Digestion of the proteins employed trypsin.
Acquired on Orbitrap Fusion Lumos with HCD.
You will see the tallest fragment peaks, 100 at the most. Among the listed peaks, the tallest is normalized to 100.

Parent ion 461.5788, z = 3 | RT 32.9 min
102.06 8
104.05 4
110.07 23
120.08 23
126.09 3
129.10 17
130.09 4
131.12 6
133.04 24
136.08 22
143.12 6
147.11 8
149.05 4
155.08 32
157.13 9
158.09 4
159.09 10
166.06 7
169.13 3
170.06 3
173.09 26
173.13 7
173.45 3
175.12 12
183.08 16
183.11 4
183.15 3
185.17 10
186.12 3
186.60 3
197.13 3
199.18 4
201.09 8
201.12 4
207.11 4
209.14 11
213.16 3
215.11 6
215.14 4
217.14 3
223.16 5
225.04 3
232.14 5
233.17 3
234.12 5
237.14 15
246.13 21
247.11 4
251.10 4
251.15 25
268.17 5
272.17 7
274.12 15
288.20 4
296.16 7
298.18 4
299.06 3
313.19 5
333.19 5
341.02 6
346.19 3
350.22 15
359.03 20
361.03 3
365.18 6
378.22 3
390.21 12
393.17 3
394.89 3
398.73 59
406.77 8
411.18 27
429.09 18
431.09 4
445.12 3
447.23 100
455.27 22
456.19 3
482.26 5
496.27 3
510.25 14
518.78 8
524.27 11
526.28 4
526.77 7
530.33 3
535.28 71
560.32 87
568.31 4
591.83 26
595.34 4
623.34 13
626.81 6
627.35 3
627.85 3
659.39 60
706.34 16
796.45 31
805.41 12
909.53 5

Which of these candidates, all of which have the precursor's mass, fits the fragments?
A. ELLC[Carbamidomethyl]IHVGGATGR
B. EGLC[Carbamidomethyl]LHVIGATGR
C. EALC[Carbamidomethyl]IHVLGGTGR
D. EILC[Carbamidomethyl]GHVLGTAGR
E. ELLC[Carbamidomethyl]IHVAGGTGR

The peptide is EALC[Carbamidomethyl]IHVLGGTGR (C).

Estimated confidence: 0.99
Interpreted peaks: a1 102.06, Imm-H 110.07, Imm-C(cam) 133.04, y1-NH3 158.09, a2 173.09, y1 175.12, b2-H2O 183.08, int. VL-CO 185.17, y4-H2O++ 186.60, b2 201.09, int. HV-CO 209.14, int. VL 213.16, y2-NH3 215.11, int. IH-CO 223.16, y2 232.14, int. HV 237.14, int. LC[Carbamidomethyl]-CO 246.13, int. IH 251.15, int. LC[Carbamidomethyl] 274.12, b3-H2O 296.16, y3 333.19, int. IHV 350.22, y4 390.21, y11+++ 394.89, y8++ 398.73, int. C[Carbamidomethyl]IH 411.18, y5 447.23, y9++ 455.27, b4-H2O 456.19, int. C[Carbamidomethyl]IHV 510.25, int. LC[Carbamidomethyl]IH 524.27, y10-H2O++ 526.28, y10-NH3++ 526.77, y10++ 535.28, y6 560.32, y11++ 591.83, y12++ 627.35, y12++ isotope 627.85, y7 659.39, b6-H2O 706.34, y8 796.45, b7-H2O 805.41, y9 909.53